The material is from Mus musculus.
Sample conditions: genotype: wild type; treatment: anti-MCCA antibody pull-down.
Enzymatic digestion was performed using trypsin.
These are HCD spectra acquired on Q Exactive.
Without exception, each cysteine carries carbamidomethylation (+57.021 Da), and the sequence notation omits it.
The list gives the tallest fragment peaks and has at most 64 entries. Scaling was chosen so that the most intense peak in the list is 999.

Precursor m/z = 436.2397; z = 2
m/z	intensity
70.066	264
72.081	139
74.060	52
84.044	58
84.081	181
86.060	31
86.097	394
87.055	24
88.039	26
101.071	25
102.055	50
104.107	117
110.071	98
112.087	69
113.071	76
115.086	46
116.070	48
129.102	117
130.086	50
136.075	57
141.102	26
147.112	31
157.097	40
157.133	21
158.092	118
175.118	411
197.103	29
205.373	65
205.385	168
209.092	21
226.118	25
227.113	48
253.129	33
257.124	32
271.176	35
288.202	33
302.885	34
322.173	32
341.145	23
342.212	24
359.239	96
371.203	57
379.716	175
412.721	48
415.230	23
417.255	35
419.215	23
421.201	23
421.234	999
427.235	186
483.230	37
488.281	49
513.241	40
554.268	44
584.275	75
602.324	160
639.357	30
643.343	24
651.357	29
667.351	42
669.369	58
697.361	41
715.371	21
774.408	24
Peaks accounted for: 175.12 (y1 +R), 288.20 (y2 +L), 359.24 (y3 +A), 488.28 (y4 +E), 602.32 (y5 +N), 379.72 (y6(2+) +R), 513.24 (b4), 257.12 (b4(2+)), 584.28 (b5 +A), 697.36 (b6 +L), 158.09 (y1-17), 271.18 (y2-17), 342.21 (y3-17), 371.20 (y6-17(2+)), 253.13 (b2-17), 86.06 (a1), 669.37 (a6), 427.24 (p-18(2+)), 84.04 (immonium E-18), 86.10 (immonium L/I), 87.06 (immonium N), 102.06 (immonium E), 112.09 (immonium R-17)
Match: [Acetyl]-ARNEALR [0.85]; or other [0.15]
Formula: C35H62N14O12 | Calculated mass: 870.4672 Da | Explained intensity: 41% | Bonds covered: 6 of 6 | From protein: Myosin-7B (Myh7b, A2AQP0) | Position in protein: 1614-1620 | Organism: Mus musculus | Neutral mass: 870.465 Da